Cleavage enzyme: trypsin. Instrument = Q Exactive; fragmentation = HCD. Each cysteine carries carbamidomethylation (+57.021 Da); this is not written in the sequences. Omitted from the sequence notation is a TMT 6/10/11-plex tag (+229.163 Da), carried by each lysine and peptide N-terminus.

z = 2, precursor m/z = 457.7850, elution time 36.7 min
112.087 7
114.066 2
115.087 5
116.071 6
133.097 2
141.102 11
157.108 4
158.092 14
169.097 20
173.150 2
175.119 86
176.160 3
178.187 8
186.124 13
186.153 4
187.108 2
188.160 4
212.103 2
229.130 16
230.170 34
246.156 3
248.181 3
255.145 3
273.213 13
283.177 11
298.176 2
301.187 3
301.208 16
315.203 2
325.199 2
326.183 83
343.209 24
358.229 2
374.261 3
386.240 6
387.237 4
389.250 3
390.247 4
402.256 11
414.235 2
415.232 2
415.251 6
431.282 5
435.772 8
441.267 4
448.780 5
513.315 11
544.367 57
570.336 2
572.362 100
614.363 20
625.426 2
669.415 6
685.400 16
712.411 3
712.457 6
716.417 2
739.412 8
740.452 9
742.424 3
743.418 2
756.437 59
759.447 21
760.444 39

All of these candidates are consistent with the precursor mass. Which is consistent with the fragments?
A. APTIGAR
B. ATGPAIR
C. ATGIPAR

Select C (ATGIPAR). b and y ions matched to peaks: 6 for A, 6 for B and 10 for C.

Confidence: 0.95
Fragment ions: 572.362: b4; 175.119: y1; 326.183: y3-NH3; 544.367: a4; 230.170: cleaved tag; 343.209: y3; 614.363: y6; 169.097: int(PA); 301.208: b1; 229.130: y2-NH3; 158.092: y1-NH3; 273.213: a1; 402.256: b2; 141.102: int(PA-CO); 513.315: y5; 740.452: b6; 112.087: immonium R-NH3; 669.415: b5; 712.457: a6; 431.282: a3; 448.780: p-H2O²⁺; 441.267: b3-H2O; 157.108: y1-H2O; 374.261: a2; 246.156: y2; 325.199: y3-H2O